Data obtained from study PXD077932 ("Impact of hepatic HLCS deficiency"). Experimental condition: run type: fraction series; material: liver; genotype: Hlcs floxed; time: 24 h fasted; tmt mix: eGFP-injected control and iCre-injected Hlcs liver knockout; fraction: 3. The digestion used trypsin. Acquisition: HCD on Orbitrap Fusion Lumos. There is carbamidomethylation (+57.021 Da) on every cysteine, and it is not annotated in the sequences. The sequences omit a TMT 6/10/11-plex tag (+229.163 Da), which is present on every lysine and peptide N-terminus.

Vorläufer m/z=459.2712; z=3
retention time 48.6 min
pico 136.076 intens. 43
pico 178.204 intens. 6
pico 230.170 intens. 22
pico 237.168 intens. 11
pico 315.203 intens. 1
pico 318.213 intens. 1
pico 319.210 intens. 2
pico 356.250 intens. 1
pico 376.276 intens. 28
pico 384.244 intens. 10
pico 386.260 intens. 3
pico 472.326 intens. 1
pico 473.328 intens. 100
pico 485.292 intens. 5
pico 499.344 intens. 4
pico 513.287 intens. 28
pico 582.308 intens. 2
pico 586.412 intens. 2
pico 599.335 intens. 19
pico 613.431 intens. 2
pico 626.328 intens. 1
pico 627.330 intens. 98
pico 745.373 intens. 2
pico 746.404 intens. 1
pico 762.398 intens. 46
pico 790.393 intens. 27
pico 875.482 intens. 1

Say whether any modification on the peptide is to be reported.
Nope.

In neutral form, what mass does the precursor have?
It comes to 1374.792 Da, via (m/z − 1.00728) × 3.

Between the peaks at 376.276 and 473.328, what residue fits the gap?
A difference of 97.052 is observed; it matches proline (P), residue mass 97.053.

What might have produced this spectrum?
PGENYLPK
Assignment confidence: probable, 90%

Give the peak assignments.
136.076 imm. Y, 230.170 intact tag, 237.168 y2++, 356.250 a2, 376.276 y1, 384.244 b2, 473.328 y2, 485.292 a3, 513.287 b3, 586.412 y3, 599.335 a4, 627.330 b4, 762.398 a5, 790.393 b5

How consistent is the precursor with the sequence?
The m/z should be 459.2710 in theory, so the error is +0.3 ppm.

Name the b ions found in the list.
b2, b3, b4 and b5.

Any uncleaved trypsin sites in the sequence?
No site was missed.